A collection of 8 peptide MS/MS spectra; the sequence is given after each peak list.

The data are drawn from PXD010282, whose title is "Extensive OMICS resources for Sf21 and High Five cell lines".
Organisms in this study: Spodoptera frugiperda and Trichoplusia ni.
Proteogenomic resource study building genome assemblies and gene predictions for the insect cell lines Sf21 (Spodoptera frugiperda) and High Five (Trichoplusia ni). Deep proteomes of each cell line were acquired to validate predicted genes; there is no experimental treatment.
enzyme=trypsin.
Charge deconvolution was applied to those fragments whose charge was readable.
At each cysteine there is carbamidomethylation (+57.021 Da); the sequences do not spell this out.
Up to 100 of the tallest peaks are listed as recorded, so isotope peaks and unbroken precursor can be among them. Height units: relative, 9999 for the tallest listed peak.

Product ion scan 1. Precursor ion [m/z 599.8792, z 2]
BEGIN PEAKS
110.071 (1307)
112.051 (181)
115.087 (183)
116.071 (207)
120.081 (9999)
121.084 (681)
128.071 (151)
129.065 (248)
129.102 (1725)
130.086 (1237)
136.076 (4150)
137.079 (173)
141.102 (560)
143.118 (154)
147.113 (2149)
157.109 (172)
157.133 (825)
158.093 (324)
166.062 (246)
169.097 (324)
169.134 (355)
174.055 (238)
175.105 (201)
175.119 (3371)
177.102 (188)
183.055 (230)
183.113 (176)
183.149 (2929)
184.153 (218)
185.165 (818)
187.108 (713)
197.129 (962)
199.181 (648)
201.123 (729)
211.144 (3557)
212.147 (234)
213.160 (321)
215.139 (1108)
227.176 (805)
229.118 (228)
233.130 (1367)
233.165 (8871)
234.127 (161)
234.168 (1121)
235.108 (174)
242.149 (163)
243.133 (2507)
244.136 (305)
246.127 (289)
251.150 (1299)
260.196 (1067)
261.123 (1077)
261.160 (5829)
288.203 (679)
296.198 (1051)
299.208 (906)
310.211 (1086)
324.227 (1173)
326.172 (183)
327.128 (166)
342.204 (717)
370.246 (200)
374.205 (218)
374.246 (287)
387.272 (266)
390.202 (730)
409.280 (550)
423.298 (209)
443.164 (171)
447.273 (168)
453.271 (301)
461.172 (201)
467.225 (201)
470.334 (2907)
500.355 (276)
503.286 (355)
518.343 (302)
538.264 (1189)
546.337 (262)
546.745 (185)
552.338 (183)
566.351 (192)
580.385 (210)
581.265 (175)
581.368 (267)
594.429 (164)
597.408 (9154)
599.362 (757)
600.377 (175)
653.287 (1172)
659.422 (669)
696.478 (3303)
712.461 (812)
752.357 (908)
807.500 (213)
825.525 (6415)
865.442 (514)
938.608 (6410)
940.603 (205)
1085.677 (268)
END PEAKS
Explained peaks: 175.119 -> y1, 288.203 -> y2, 387.272 -> y3, 500.355 -> y4, 597.408 -> y5, 299.208 -> y5(2+), 696.478 -> y6, 825.525 -> y7, 938.608 -> y8, 1085.677 -> y9, 261.160 -> b2, 374.246 -> b3, 503.286 -> b4, 157.109 -> y1-H2O, 158.093 -> y1-NH3, 370.246 -> y3-NH3, 580.385 -> y5-NH3, 807.500 -> y7-H2O, 233.165 -> a2, 169.134 -> internal VP-CO, 183.149 -> internal PI-CO, 185.165 -> internal IV-CO, 197.129 -> internal VP, 201.123 -> internal EV-CO, 211.144 -> internal PI, 213.160 -> internal IV, 215.139 -> internal IE-CO, 229.118 -> internal EV, 243.133 -> internal IE, 310.211 -> internal VPI, 326.172 -> internal EVP, 342.204 -> internal IEV, 390.202 -> internal FIE, 409.280 -> internal VPIV, 423.298 -> internal PIVI, 120.081 -> F immonium, 121.084 -> F immonium 13C, 184.153 -> internal PI-CO 13C, 212.147 -> internal PI 13C, 234.168 -> a2 13C, 244.136 -> internal IE 13C
Proposed sequence: LFIEVPIVIR (firm)
Error: -3.9 ppm
Intensity explained: 67%
Peptide ends: one end was not made by the enzyme

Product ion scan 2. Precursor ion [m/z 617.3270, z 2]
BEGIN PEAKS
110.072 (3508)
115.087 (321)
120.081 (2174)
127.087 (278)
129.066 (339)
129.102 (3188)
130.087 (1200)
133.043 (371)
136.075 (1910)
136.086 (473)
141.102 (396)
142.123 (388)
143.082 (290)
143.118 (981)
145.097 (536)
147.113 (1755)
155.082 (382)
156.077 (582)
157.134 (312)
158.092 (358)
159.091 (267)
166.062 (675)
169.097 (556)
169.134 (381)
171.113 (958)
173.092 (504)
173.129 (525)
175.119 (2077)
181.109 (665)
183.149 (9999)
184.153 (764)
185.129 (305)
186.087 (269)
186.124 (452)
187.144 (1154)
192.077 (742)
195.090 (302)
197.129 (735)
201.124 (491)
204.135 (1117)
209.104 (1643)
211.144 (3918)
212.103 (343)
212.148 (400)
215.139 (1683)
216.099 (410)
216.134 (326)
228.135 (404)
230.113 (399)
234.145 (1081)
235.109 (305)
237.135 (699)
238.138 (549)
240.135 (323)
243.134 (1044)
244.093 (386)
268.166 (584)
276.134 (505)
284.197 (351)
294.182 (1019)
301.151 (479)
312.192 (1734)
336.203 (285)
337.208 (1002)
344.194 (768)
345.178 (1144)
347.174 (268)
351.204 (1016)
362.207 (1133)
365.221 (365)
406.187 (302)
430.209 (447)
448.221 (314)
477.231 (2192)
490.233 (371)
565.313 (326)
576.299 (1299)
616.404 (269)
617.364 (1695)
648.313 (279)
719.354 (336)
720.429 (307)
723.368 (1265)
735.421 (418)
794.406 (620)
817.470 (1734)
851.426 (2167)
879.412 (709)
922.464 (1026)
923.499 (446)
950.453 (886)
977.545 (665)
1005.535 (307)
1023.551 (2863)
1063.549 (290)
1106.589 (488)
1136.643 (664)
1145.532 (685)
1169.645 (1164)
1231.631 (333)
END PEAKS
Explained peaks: 147.113 -> y1, 234.145 -> y2, 362.207 -> y3, 477.231 -> y4, 576.299 -> y5, 723.368 -> y6, 794.406 -> y7, 851.426 -> y8, 922.464 -> y9, 211.144 -> b2, 312.192 -> b3, 129.102 -> y1-H2O, 130.087 -> y1-NH3, 216.134 -> y2-H2O, 344.194 -> y3-H2O, 345.178 -> y3-NH3, 294.182 -> b3-H2O, 365.221 -> b4-H2O, 183.149 -> a2, 284.197 -> a3, 212.103 -> internal TAG-H2O, 230.113 -> internal TAG, 276.134 -> internal GAF, 301.151 -> internal TAGA, 347.174 -> internal AGAF, 490.233 -> internal FVDQ, 120.081 -> F immonium, 184.153 -> a2 13C, 212.148 -> b2 13C
Proposed sequence: PLTAGAFVDQSK (firm)
Error: -0.5 ppm
Intensity explained: 46%

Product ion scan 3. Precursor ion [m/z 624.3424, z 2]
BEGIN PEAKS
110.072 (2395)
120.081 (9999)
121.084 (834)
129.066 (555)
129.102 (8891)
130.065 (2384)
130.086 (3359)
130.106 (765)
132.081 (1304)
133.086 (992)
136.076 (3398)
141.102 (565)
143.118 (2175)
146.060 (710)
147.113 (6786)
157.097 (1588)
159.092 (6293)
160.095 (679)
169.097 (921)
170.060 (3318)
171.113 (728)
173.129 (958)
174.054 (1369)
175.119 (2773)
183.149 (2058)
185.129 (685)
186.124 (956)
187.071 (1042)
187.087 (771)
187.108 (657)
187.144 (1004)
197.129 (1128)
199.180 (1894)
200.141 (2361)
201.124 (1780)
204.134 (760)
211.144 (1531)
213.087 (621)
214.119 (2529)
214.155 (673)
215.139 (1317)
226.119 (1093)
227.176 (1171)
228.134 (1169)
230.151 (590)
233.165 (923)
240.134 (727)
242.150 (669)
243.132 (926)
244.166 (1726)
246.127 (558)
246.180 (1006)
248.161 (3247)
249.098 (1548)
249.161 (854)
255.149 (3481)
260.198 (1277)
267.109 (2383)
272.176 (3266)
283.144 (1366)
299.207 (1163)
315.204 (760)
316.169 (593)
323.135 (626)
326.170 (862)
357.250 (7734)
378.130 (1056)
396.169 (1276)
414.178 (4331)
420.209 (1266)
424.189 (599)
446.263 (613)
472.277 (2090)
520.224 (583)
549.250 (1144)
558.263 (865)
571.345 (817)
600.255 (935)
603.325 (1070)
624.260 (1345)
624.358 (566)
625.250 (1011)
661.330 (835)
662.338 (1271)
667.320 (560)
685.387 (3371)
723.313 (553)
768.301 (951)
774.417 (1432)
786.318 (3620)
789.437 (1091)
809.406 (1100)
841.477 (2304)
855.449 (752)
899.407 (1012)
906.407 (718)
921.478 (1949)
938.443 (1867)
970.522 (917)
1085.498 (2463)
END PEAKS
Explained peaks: 147.113 -> y1, 244.166 -> y2, 315.204 -> y3, 661.330 -> y5, 774.417 -> y6, 921.478 -> y7, 157.097 -> b2, 214.119 -> b3, 130.086 -> y1-NH3, 129.102 -> a2, 186.124 -> a3, 228.134 -> internal GGL, 120.081 -> F immonium, 159.092 -> W immonium, 121.084 -> F immonium 13C, 130.106 -> a2 13C, 160.095 -> W immonium 13C
Proposed sequence: VGGLFLQW(diox)APK (good)
Error: -0.6 ppm
Intensity explained: 29%

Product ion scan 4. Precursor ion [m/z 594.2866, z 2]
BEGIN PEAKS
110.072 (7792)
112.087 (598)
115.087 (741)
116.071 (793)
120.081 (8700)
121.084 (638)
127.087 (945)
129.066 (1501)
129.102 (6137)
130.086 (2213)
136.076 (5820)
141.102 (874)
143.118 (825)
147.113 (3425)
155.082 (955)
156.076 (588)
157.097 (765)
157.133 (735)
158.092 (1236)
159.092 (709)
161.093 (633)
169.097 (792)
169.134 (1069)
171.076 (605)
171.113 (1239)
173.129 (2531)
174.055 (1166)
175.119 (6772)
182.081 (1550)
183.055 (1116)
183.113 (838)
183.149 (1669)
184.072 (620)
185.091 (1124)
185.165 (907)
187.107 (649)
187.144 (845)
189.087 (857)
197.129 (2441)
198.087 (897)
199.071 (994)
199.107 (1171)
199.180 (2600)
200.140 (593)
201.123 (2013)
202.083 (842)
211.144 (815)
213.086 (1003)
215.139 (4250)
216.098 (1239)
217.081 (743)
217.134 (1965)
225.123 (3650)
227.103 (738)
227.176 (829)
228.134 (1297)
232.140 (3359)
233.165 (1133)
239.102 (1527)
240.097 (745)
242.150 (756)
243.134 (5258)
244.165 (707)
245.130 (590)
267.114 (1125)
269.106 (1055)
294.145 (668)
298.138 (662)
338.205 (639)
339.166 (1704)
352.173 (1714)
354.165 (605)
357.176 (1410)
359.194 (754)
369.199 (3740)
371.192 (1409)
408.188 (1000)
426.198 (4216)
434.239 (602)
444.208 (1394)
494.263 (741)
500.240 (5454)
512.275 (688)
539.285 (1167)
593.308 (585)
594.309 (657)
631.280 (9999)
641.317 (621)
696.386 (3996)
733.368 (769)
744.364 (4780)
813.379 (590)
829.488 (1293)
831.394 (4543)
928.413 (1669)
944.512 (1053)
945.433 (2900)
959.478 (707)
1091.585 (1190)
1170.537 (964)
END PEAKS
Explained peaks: 175.119 -> y1, 232.140 -> y2, 369.199 -> y3, 500.240 -> y4, 631.280 -> y5, 744.364 -> y6, 831.394 -> y7, 945.433 -> y8, 243.134 -> b2, 357.176 -> b3, 444.208 -> b4, 158.092 -> y1-NH3, 352.173 -> y3-NH3, 813.379 -> y7-H2O, 928.413 -> y8-NH3, 225.123 -> b2-H2O, 339.166 -> b3-H2O, 426.198 -> b4-H2O, 539.285 -> b5-H2O, 215.139 -> a2, 173.129 -> internal SL-CO, 183.113 -> internal SL-H2O, 184.072 -> internal NS-H2O, 198.087 -> internal TN-H2O, 201.123 -> internal SL, 202.083 -> internal NS, 216.098 -> internal TN, 245.130 -> internal LM, 269.106 -> internal MH, 110.072 -> H immonium, 112.087 -> R-NH3 immonium
Proposed sequence: (fo)-LTNSLMMHGR (good)
Error: -0.0 ppm
Intensity explained: 49%

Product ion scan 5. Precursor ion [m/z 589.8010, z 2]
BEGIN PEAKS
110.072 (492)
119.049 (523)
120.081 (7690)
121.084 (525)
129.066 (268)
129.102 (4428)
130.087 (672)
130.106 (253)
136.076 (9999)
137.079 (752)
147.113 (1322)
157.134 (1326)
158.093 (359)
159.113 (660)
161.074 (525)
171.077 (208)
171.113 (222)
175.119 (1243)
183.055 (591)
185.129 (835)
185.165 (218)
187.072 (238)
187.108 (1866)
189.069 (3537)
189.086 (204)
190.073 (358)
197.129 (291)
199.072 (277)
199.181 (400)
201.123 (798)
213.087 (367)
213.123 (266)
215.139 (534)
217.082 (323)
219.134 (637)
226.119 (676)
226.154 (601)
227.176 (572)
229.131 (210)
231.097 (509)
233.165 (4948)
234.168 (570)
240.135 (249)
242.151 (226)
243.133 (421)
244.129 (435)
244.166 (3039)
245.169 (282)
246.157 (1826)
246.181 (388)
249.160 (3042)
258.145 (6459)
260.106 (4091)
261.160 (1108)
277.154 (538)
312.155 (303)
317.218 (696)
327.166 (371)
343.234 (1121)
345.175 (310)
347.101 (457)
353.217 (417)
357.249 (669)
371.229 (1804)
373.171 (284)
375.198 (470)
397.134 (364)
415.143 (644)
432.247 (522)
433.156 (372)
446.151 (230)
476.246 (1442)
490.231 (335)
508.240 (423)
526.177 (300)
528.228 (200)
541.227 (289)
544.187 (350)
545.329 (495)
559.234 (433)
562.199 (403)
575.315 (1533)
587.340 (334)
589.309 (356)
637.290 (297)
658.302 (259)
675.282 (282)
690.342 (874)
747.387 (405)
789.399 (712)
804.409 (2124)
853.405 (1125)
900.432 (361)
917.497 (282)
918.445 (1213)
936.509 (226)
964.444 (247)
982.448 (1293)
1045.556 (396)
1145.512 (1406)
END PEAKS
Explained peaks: 147.113 -> y1, 246.181 -> y2, 317.218 -> y3, 432.247 -> y4, 545.329 -> y5, 747.387 -> y7, 804.409 -> y8, 917.497 -> y9, 1045.556 -> y11, 189.069 -> b2, 260.106 -> b3, 129.102 -> y1-H2O, 130.087 -> y1-NH3, 161.074 -> a2, 130.106 -> y1-H2O 13C, 190.073 -> b2 13C
Proposed sequence: MGALGSDIDAVK picked at isotope +2 (firm)
Intensity explained: 20%

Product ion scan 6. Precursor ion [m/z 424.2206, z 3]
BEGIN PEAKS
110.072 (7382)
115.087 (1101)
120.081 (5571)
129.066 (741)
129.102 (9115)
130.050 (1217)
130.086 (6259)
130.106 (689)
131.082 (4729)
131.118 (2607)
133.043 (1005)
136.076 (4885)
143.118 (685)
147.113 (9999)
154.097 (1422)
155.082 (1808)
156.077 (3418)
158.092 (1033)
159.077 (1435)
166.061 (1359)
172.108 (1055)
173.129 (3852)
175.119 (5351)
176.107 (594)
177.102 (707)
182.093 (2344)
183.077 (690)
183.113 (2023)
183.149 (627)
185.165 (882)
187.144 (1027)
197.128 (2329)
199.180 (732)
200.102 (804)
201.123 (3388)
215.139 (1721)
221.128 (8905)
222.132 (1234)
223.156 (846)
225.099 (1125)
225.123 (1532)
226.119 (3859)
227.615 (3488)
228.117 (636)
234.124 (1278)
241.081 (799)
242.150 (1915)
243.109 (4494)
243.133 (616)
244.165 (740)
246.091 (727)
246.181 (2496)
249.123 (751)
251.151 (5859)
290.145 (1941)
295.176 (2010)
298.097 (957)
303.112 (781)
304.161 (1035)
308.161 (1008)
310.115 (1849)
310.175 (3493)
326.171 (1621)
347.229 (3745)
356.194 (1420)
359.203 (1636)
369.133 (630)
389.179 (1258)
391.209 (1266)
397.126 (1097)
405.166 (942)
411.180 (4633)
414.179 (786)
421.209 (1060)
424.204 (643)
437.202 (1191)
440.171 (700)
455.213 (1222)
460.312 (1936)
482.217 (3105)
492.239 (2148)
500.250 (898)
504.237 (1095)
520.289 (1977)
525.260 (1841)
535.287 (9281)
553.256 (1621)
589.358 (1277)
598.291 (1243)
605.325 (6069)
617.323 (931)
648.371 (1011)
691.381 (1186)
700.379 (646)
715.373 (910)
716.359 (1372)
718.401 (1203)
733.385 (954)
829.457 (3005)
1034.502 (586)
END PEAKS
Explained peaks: 147.113 -> y1, 246.181 -> y2, 347.229 -> y3, 460.312 -> y4, 589.358 -> y5, 718.401 -> y6, 251.151 -> b2, 411.180 -> b3, 482.217 -> b4, 553.256 -> b5, 129.102 -> y1-H2O, 130.086 -> y1-NH3, 504.237 -> b9-H2O(2+), 223.156 -> a2, 525.260 -> a5, 303.112 -> internal CAA, 369.133 -> internal HCA, 440.171 -> internal HCAA, 110.072 -> H immonium, 133.043 -> C(cam) immonium, 130.106 -> y1-H2O 13C
Proposed sequence: IHCAAEEITVK (firm)
Error: +1.0 ppm
Intensity explained: 31%
Peptide ends: one end was not made by the enzyme

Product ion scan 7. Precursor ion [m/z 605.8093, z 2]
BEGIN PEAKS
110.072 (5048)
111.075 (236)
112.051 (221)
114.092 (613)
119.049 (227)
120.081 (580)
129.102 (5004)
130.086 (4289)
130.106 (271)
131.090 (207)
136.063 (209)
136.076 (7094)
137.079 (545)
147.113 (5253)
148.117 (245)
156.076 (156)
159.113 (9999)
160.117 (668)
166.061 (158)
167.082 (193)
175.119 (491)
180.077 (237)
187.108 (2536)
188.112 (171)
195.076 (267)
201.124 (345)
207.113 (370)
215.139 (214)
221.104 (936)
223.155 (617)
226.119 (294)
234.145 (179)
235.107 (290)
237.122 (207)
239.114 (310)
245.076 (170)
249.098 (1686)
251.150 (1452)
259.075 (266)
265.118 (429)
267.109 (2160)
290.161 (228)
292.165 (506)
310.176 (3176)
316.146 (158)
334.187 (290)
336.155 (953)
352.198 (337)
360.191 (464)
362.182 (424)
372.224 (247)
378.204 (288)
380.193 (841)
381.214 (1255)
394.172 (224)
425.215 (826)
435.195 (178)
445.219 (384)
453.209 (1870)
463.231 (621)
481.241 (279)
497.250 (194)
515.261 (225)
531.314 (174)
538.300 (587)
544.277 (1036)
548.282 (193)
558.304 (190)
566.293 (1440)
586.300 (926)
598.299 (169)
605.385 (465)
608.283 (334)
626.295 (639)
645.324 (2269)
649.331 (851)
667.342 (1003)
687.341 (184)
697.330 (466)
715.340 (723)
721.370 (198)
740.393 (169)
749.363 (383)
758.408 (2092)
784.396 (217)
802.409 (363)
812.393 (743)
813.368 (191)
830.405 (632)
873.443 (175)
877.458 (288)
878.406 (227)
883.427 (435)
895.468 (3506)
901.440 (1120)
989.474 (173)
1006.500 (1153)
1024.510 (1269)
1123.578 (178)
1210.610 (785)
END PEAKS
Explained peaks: 147.113 -> y1, 310.176 -> y2, 381.214 -> y3, 544.277 -> y4, 645.324 -> y5, 758.408 -> y6, 895.468 -> y7, 1024.510 -> y8, 1123.578 -> y9, 187.108 -> b2, 453.209 -> b4, 566.293 -> b5, 667.342 -> b6, 830.405 -> b7, 901.440 -> b8, 129.102 -> y1-H2O, 130.086 -> y1-NH3, 292.165 -> y2-H2O, 740.393 -> y6-H2O, 877.458 -> y7-H2O, 1006.500 -> y8-H2O, 435.195 -> b4-H2O, 548.282 -> b5-H2O, 649.331 -> b6-H2O, 812.393 -> b7-H2O, 883.427 -> b8-H2O, 159.113 -> a2, 425.215 -> a4, 538.300 -> a5, 802.409 -> a7, 873.443 -> a8, 1210.610 -> p, 207.113 -> internal YA-CO, 215.139 -> internal LT, 223.155 -> internal HL-CO, 235.107 -> internal YA, 237.122 -> internal TY-CO, 239.114 -> internal EH-CO, 249.098 -> internal EH-H2O, 251.150 -> internal HL, 265.118 -> internal TY, 267.109 -> internal EH, 334.187 -> internal HLT-H2O, 336.155 -> internal TYA, 352.198 -> internal HLT, 360.191 -> internal LTY-H2O, 362.182 -> internal EHL-H2O, 378.204 -> internal LTY, 380.193 -> internal EHL, 481.241 -> internal EHLT, 515.261 -> internal HLTY, 110.072 -> H immonium, 136.076 -> Y immonium, 111.075 -> H immonium 13C, 130.106 -> y1-H2O 13C, 131.090 -> y1-NH3 13C, 137.079 -> Y immonium 13C, 148.117 -> y1 13C, 160.117 -> a2 13C, 188.112 -> b2 13C
Proposed sequence: SVEHLTYAYK (firm)
Error: +0.9 ppm
Intensity explained: 86%
Peptide ends: one end was not made by the enzyme

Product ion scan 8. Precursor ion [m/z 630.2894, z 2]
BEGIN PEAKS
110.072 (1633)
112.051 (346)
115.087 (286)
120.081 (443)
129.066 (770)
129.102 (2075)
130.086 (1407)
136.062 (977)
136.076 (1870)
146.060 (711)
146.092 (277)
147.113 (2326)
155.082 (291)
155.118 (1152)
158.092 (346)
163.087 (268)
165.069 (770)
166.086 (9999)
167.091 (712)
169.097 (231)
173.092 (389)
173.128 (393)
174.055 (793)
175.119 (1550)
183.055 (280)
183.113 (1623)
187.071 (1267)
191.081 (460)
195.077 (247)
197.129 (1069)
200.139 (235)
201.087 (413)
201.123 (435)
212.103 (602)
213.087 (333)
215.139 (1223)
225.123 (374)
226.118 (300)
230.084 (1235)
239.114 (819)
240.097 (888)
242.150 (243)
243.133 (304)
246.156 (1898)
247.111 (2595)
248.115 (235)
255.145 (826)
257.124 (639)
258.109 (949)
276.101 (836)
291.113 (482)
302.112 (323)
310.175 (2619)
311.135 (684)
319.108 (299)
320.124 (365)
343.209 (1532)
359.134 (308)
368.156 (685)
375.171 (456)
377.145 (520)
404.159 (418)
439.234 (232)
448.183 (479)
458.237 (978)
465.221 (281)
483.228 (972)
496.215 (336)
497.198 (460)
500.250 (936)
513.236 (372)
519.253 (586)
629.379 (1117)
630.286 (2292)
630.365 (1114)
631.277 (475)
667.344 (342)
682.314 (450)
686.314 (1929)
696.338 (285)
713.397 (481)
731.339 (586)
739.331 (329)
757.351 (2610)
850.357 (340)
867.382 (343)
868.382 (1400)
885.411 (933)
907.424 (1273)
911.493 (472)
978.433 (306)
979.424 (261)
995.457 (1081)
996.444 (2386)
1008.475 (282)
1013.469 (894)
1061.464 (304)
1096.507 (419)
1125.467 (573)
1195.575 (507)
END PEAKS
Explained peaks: 147.113 -> y1, 310.175 -> y2, 500.250 -> y3, 686.314 -> y5, 757.351 -> y6, 885.411 -> y7, 1013.469 -> y8, 247.111 -> b2, 375.171 -> b3, 129.102 -> y1-H2O, 130.086 -> y1-NH3, 483.228 -> y3-NH3, 868.382 -> y7-NH3, 995.457 -> y8-H2O, 996.444 -> y8-NH3, 1096.507 -> y9-CH4SO, 183.113 -> b2-CH4SO, 630.286 -> p(2+), 240.097 -> internal AGE-H2O, 257.124 -> internal QAG, 258.109 -> internal AGE, 359.134 -> internal GEW(kyn)-H2O, 377.145 -> internal GEW(kyn), 404.159 -> internal M(ox)QQ, 448.183 -> internal AGEW(kyn), 136.076 -> Y immonium, 248.115 -> b2 13C
Proposed sequence: VM(ox)QQAGEW(kyn)YK (good)
Error: -0.8 ppm
Intensity explained: 40%